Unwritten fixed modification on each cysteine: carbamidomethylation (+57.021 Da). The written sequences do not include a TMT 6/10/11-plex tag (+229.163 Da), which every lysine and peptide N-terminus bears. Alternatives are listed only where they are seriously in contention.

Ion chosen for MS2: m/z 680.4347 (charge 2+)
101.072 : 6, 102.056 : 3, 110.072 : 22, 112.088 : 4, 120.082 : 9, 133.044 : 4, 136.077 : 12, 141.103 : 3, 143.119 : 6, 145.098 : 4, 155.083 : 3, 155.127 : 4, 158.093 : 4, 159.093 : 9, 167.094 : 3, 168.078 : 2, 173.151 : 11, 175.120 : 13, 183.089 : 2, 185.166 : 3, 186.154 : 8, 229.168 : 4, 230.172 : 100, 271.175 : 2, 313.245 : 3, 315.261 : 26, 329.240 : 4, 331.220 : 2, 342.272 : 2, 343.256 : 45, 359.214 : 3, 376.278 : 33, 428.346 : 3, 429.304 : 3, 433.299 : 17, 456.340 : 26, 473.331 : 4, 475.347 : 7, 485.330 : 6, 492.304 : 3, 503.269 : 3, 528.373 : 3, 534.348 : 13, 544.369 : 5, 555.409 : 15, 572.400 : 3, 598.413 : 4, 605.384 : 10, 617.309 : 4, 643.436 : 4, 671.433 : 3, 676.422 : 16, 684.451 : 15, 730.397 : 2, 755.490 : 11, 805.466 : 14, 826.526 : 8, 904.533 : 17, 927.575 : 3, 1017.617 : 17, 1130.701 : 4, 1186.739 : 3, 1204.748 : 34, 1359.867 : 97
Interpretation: IIVEAATGK
Match probability: 0.99
Chemical formula: C56[13C]8H112N12[15N]2O17
Monoisotopic mass: 1358.8539 Da
Bonds covered: 8 of 8
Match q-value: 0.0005
Protein match: Flavonol reductase/cinnamoyl-CoA reductase (H16_B2168, Q0JZ74)
Location: 189-197
Organism: Cupriavidus necator
Stretches of unproven order: none
Peak assignments:
101.072 : 6 "?", 102.056 : 3 "immonium E", 110.072 : 22 "?", 112.088 : 4 "?", 120.082 : 9 "?", 133.044 : 4 "?", 136.077 : 12 "?", 141.103 : 3 "?", 143.119 : 6 "?", 145.098 : 4 "?", 155.083 : 3 "?", 155.127 : 4 "?", 158.093 : 4 "?", 159.093 : 9 "?", 167.094 : 3 "?", 168.078 : 2 "?", 173.151 : 11 "?", 175.120 : 13 "?", 183.089 : 2 "?", 185.166 : 3 "?", 186.154 : 8 "?", 229.168 : 4 "?", 230.172 : 100 "cleaved tag", 271.175 : 2 "?", 313.245 : 3 "?", 315.261 : 26 "a1", 329.240 : 4 "?", 331.220 : 2 "?", 342.272 : 2 "?", 343.256 : 45 "b1", 359.214 : 3 "?", 376.278 : 33 "y1", 428.346 : 3 "a2", 429.304 : 3 "?", 433.299 : 17 "y2", 456.340 : 26 "b2", 473.331 : 4 "?", 475.347 : 7 "?", 485.330 : 6 "?", 492.304 : 3 "?", 503.269 : 3 "?", 528.373 : 3 "?", 534.348 : 13 "y3", 544.369 : 5 "?", 555.409 : 15 "b3", 572.400 : 3 "?", 598.413 : 4 "?", 605.384 : 10 "y4", 617.309 : 4 "?", 643.436 : 4 "?", 671.433 : 3 "prec-H2O++", 676.422 : 16 "y5", 684.451 : 15 "b4", 730.397 : 2 "?", 755.490 : 11 "b5", 805.466 : 14 "y6", 826.526 : 8 "b6", 904.533 : 17 "y7", 927.575 : 3 "b7", 1017.617 : 17 "y8", 1130.701 : 4 "?", 1186.739 : 3 "?", 1204.748 : 34 "?", 1359.867 : 97 "prec"

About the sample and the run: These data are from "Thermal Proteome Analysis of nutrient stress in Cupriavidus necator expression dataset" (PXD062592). Source species: Cupriavidus necator H16. Sample conditions: strain: H16; material: cells. For digestion, trypsin was used. Tandem mass spectra were obtained on Q Exactive. Peaks come from MaxQuant's processed lists, in which most multiply charged fragments are given as 1+.